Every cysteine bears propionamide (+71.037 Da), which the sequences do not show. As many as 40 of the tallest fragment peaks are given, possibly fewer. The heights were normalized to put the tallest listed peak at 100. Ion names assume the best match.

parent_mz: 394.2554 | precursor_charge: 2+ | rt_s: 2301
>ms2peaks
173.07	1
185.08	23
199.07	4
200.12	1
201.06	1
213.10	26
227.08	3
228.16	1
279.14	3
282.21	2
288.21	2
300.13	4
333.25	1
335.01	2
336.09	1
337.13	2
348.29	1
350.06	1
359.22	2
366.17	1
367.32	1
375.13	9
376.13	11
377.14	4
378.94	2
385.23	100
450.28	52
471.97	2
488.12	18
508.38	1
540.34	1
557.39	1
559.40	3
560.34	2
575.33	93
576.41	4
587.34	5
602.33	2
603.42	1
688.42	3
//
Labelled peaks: a2 = 185.08, b2 = 213.10, y5-H2O^2+ = 279.14, b3 = 300.13, y3 = 375.13, prec-H2O^2+ = 385.23, y4 = 488.12, y5 = 575.33, y5 iso1 = 576.41, y6 = 688.42
Interpretation: VLSLSIR
Confidence in the match: almost certain
Modifications: none; Elemental formula: C35H66N10O10; Monoisotopic mass: 786.4963 Da; Bond coverage: 4 of 6; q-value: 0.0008; Residues whose order the peaks leave open: S5-R7

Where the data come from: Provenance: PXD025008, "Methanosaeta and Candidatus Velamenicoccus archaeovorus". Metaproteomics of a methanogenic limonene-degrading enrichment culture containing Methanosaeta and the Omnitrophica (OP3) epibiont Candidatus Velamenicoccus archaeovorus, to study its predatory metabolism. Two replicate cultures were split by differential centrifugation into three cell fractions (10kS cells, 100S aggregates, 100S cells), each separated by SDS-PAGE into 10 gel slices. Recorded for this sample: run type: fraction series; organism: Methanosaeta and Candidatus Velamenicoccus archaeovorus (enrichment culture); material: cells; medium: methanogenic medium with limonene as carbon source; fraction: gel slice 01. The proteins had been digested by trypsin. These are CID spectra acquired on LTQ Orbitrap Velos. Fragment m/z values are accurate only to about 0.5.